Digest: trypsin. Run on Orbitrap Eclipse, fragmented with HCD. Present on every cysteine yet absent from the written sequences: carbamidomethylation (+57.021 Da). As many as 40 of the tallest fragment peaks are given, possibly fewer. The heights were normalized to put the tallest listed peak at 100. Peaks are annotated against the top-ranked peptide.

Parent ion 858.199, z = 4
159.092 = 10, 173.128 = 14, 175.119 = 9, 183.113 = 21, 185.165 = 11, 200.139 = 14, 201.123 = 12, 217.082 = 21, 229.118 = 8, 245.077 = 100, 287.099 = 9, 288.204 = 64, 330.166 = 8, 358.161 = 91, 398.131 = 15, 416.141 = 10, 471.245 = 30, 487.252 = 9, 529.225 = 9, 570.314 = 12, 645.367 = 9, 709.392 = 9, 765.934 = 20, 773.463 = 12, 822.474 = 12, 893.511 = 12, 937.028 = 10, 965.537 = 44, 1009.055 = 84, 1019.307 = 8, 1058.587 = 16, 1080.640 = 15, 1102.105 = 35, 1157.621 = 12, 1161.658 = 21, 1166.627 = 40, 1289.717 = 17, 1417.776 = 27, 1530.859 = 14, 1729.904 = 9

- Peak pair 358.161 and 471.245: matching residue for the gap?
  Taking the difference yields 113.084, in agreement with leucine or isoleucine (L/I), residue mass 113.084.

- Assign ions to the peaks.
  175.119 is y1 +R; 288.204 is y2 +I; 645.367 is y5 +NKD; 773.463 is y6 +K; 1161.658 is y10; 1289.717 is y11 +Q; 1417.776 is y12 +Q; 709.392 is y12++; 1530.859 is y13 +I; 765.934 is y13++; 822.474 is y14++ +L; 893.511 is y16++ +AA; 937.028 is y17++ +S; 965.537 is y18++ +G; 1009.055 is y19++ +S; 1058.587 is y20++ +V; 1102.105 is y21++ +S; 1166.627 is y22++ +E; 245.077 is b2 +DE; 358.161 is b3 +L; 471.245 is b4 +I; 570.314 is b5 +V; 1157.621 is y22-H2O++; 217.082 is a2; 330.166 is a3; 173.128 is int. TV-CO; 183.113 is int. TV-H2O; 201.123 is int. TV; 229.118 is int. VE; 287.099 is int. GND; 416.141 is int. EGND

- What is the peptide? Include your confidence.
  DELIVEGNDIESVSGSAALIQQSTTVKNKDIR
Match probability: 99%

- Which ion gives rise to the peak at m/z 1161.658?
  m/z 1161.658 is labelled y10, which refers to the last 10 residues (STTVKNKDIR), charge 1+.

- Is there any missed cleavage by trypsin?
  Number missed: 2, directly after K27 and K29.

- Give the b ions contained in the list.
  b2, b3, b4 and b5.